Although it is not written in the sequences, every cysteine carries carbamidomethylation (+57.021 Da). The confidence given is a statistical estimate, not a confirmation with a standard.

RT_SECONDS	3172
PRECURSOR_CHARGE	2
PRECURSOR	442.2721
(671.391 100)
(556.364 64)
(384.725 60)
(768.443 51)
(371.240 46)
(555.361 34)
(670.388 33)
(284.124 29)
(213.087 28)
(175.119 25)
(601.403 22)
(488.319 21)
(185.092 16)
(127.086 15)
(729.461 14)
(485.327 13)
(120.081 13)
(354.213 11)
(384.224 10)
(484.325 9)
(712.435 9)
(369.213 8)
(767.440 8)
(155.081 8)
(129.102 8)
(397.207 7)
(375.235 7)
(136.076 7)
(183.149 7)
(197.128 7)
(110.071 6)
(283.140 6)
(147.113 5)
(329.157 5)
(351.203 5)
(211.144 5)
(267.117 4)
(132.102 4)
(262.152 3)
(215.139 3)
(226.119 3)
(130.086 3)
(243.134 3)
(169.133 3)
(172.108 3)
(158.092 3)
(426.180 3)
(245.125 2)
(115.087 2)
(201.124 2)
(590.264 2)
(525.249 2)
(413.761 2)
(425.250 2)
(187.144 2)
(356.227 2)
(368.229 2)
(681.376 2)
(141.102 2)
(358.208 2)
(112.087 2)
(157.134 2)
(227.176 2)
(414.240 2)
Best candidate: GPQILLSR
Chance of being right: 0.50
Alternatives: GPQIILSR (0.50)
The sequence fits with Ile and with Leu.
Peak assignments for the first candidate:
175.119  y1
262.152  y2
375.235  y3
488.319  y4
601.403  y5
729.461  y6
413.761  y7²⁺
155.081  b2
283.140  b3
158.092  y1-NH3
245.125  y2-NH3
358.208  y3-NH3
712.435  y6-NH3
356.227  y6-H2O²⁺
127.086  a2
112.087  immonium R-NH3
Probably mixed in: IPDAIPVR (2+), giving b2 211.144, y3 371.240, b4 397.207, y4 484.325, y5 555.361, y6 670.388, y7 767.440

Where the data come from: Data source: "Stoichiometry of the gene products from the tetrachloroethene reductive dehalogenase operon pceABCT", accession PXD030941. The sample is from Dehalobacter restrictus. The protease here was trypsin. Mass spectrometer Orbitrap Exploris 480, fragmentation HCD.